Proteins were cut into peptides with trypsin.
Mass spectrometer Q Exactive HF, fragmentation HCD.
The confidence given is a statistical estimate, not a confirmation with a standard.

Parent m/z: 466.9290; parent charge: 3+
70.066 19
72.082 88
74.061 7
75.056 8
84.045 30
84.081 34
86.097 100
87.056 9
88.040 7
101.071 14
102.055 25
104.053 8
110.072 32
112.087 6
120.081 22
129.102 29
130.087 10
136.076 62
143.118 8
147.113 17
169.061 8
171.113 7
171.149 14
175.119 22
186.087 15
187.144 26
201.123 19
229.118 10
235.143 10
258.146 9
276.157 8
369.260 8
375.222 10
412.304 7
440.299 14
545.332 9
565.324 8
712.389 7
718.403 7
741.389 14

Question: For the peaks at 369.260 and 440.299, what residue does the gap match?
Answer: For a gap of 71.039, the match is alanine (A), with residue mass 71.037.

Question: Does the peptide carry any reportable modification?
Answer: The answer is no.

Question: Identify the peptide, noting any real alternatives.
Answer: RVLAEGDLGIVEK (confidence 0.90)

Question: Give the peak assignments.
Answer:
72.082 → imm V
74.061 → y1²⁺
84.045 → imm E-H2O
84.081 → imm K-NH3
86.097 → imm L/I
88.040 → imm D
102.055 → imm E
112.087 → imm R-NH3
120.081 → b2-NH3²⁺
129.102 → y1-H2O
130.087 → y1-NH3
143.118 → int(LG-CO)
147.113 → y1
171.113 → int(LG)
201.123 → int(DL-CO)
229.118 → int(DL)
258.146 → y2-H2O
276.157 → y2
369.260 → b3
375.222 → y3
412.304 → a4
440.299 → b4
545.332 → y5
741.389 → b7